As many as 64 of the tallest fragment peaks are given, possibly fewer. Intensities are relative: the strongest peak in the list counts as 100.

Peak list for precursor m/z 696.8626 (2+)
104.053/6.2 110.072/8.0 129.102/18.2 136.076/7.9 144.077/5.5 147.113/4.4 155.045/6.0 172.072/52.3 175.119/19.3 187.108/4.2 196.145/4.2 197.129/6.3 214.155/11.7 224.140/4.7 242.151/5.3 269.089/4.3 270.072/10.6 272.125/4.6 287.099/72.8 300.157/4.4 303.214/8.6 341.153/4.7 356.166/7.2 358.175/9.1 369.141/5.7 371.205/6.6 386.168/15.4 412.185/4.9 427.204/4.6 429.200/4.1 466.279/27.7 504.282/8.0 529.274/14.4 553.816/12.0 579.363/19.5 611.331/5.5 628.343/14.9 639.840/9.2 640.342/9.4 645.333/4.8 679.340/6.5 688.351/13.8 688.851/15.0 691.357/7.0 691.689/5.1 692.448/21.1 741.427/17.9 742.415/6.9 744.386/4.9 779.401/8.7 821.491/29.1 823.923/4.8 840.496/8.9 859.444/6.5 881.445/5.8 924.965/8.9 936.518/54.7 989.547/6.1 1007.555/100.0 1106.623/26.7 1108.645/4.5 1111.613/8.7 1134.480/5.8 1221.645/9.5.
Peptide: NGDVADELIYKR (confidence 99%)
Elemental formula: C60H97N17O21 | Share of listed intensity explained: 70% | Cleavages seen: 11 of 11 | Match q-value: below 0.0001 | Taxon: Methanococcus maripaludis | Precursor neutral mass: 1391.711 Da
Peak labels:
m/z 1007.555: y8
m/z 287.099: b3
m/z 936.518: y7
m/z 172.072: b2
m/z 821.491: y6
m/z 466.279: y3
m/z 1106.623: y9
m/z 692.448: y5
m/z 579.363: y4
m/z 175.119: y1
m/z 386.168: b4
m/z 688.851: parent-NH3 2+ 13C
m/z 688.351: parent-NH3 2+
m/z 553.816: y9 2+
m/z 270.072: b3-NH3
m/z 1221.645: y10
m/z 640.342: y11 2+ 13C
m/z 639.840: y11 2+
m/z 358.175: a4
m/z 303.214: y2
m/z 504.282: y8 2+
m/z 136.076: Y immonium
m/z 989.547: y8-H2O
m/z 155.045: b2-NH3
m/z 369.141: b4-NH3
m/z 144.077: a2
m/z 611.331: y10 2+
m/z 272.125: GDV internal
m/z 269.089: b3-H2O
m/z 429.200: ADEL internal

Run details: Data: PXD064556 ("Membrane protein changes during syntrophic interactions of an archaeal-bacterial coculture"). Species listed for the study: Nitratidesulfovibrio vulgaris str. Hildenborough and Methanococcus maripaludis S2. Sample details: treatment: monoculture; material: whole cells; medium: CCMA medium, anaerobic, 37 °C; time: stationary phase. The proteins were cleaved with trypsin. The instrument was Orbitrap Exploris 480, and the fragmentation method was HCD.